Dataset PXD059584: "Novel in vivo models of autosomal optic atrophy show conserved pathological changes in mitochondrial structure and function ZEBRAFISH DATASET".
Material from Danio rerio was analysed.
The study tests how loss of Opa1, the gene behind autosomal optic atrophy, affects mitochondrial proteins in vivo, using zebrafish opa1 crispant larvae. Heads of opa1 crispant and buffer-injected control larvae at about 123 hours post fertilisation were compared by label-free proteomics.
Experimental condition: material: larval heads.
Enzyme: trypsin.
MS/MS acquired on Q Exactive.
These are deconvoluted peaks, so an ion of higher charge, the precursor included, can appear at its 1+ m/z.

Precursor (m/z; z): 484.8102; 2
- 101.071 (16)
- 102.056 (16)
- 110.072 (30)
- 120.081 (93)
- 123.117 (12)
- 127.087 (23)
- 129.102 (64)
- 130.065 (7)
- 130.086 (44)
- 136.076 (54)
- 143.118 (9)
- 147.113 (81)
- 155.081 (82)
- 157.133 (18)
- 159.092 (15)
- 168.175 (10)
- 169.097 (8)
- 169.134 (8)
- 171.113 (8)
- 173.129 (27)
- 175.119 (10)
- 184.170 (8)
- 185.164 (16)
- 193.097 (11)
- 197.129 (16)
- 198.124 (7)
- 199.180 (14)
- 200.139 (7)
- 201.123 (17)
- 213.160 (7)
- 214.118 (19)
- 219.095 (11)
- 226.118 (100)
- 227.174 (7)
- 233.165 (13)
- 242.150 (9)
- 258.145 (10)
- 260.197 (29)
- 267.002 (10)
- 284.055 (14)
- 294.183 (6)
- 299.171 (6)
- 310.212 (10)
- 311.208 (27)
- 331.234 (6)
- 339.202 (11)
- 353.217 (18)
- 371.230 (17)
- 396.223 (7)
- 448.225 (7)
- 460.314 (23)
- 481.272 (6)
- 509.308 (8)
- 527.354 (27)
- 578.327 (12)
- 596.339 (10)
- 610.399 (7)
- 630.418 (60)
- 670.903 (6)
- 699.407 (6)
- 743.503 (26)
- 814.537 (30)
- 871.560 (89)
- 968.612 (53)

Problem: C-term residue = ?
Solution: That is lysine (K).

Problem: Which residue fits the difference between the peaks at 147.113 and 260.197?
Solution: The spacing of 113.084 matches leucine or isoleucine (L/I), whose residue mass is 113.084.

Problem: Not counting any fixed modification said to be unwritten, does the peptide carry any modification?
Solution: No, there is none to report.

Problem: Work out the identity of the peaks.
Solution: y1 +K = 147.11, y2 +I = 260.20, y4 +SL = 460.31, y6 +GI = 630.42, y7 +I = 743.50, y8 +A = 814.54, y9 +G = 871.56, b2 +PG = 155.08, b3 +A = 226.12, b4 +I = 339.20, b5 +G = 396.22, b6 +I = 509.31, b7 +S = 596.34, y1-H2O = 129.10, y1-NH3 = 130.09, b7-H2O = 578.33, a2 = 127.09, a3 = 198.12, a4 = 311.21, precursor = 968.61, internal-IG-CO = 143.12, internal-IG = 171.11, internal-IS-CO = 173.13, internal-LI-CO = 199.18, internal-IS = 201.12, internal-LI = 227.17, internal-GAI = 242.15, internal-GIS = 258.15, internal-GAIG = 299.17, internal-IGIS = 371.23

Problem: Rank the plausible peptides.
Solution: PGAIGISLIK, 0.90